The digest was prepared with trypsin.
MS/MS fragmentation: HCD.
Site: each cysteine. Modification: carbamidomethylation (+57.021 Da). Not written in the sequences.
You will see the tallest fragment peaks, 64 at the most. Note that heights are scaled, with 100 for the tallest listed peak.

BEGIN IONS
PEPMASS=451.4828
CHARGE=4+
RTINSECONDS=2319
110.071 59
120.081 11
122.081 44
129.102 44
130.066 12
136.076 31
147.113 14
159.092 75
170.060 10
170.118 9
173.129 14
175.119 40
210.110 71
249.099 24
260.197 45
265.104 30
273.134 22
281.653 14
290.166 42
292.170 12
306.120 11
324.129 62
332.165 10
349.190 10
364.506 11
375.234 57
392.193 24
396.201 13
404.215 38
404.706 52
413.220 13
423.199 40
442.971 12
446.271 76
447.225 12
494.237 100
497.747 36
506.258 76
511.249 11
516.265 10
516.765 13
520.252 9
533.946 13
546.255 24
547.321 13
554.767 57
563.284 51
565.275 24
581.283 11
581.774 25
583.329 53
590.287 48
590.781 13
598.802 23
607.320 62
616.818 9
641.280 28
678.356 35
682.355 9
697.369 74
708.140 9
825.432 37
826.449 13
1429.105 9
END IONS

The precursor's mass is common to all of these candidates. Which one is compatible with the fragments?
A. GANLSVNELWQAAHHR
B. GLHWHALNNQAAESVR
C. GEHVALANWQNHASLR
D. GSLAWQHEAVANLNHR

C; GEHVALANWQNHASLR.

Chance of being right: 99%
Interpreted peaks: 110.071 (imm(H)), 159.092 (imm(W)), 175.119 (y1), 292.170 (y5 2+), 306.120 (b3-H2O), 324.129 (b3), 349.190 (y6 2+), 375.234 (y3), 404.215 (y7-H2O 2+), 404.706 (y7-NH3 2+), 413.220 (y7 2+), 423.199 (b4), 446.271 (y4), 447.225 (p-NH3 4+), 494.237 (b5), 497.747 (y8-NH3 2+), 506.258 (y8 2+), 554.767 (y9-NH3 2+), 563.284 (y9 2+), 583.329 (y5), 590.287 (y10-NH3 2+), 598.802 (y10 2+), 607.320 (b6), 678.356 (b7), 682.355 (y12-NH3 2+), 697.369 (y6), 825.432 (y7)